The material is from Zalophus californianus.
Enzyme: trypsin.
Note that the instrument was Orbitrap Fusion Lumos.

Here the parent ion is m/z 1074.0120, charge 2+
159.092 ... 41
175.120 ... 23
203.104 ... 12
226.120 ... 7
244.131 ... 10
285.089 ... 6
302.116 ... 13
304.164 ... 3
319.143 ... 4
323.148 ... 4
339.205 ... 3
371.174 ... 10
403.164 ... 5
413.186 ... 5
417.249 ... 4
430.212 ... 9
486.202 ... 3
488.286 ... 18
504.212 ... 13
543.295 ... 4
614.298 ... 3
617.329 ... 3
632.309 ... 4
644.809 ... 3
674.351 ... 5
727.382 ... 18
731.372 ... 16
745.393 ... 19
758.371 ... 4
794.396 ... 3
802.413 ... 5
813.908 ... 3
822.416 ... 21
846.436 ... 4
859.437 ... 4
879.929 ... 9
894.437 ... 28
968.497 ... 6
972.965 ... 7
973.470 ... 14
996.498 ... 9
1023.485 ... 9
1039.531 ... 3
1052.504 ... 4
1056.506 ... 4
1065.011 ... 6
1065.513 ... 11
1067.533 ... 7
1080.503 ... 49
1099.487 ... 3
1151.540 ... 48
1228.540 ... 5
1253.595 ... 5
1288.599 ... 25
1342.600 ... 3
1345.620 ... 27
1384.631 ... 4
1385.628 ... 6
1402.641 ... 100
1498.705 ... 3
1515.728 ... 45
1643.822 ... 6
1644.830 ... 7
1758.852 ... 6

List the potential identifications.
TTWDKLGGHAGEYGGEALER, high

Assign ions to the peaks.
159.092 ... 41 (immonium W)
175.120 ... 23 (y1+)
203.104 ... 12 (b2+)
226.120 ... 7 (unassigned)
244.131 ... 10 (int DK)
285.089 ... 6 (unassigned)
302.116 ... 13 (int WD)
304.164 ... 3 (y2+)
319.143 ... 4 (unassigned)
323.148 ... 4 (int GGHA)
339.205 ... 3 (unassigned)
371.174 ... 10 (b3-H2O+)
403.164 ... 5 (int TWD)
413.186 ... 5 (unassigned)
417.249 ... 4 (y3+)
430.212 ... 9 (int WDK)
486.202 ... 3 (b4-H2O+)
488.286 ... 18 (y4+)
504.212 ... 13 (b4+)
543.295 ... 4 (int WDKL)
614.298 ... 3 (b5-H2O+)
617.329 ... 3 (y5+)
632.309 ... 4 (b5+)
644.809 ... 3 (y12++)
674.351 ... 5 (y6+)
727.382 ... 18 (b6-H2O+)
731.372 ... 16 (y7+)
745.393 ... 19 (b6+)
758.371 ... 4 (y15++)
794.396 ... 3 (unassigned)
802.413 ... 5 (b7+)
813.908 ... 3 (y16-NH3++)
822.416 ... 21 (y16++)
846.436 ... 4 (unassigned)
859.437 ... 4 (b8+)
879.929 ... 9 (y17++)
894.437 ... 28 (y8+)
968.497 ... 6 (a9+)
972.965 ... 7 (y18++)
973.470 ... 14 (y18++ isotope)
996.498 ... 9 (b9+)
1023.485 ... 9 (y9+)
1039.531 ... 3 (unassigned)
1052.504 ... 4 (unassigned)
1056.506 ... 4 (unassigned)
1065.011 ... 6 (prec-H2O++)
1065.513 ... 11 (prec-NH3++)
1067.533 ... 7 (b10+)
1080.503 ... 49 (y10+)
1099.487 ... 3 (unassigned)
1151.540 ... 48 (y11+)
1228.540 ... 5 (unassigned)
1253.595 ... 5 (b12+)
1288.599 ... 25 (y12+)
1342.600 ... 3 (unassigned)
1345.620 ... 27 (y13+)
1384.631 ... 4 (y14-H2O+)
1385.628 ... 6 (y14-NH3+)
1402.641 ... 100 (y14+)
1498.705 ... 3 (y15-NH3+)
1515.728 ... 45 (y15+)
1643.822 ... 6 (y16+)
1644.830 ... 7 (y16+ isotope)
1758.852 ... 6 (y17+)

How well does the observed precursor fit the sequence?
The theoretical value, m/z 1074.0112, yields a relative error of +0.7 ppm.

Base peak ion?
m/z 1402.641 corresponds to y14+, i.e. the last 14 residues (GGHAGEYGGEALER), charge 1+.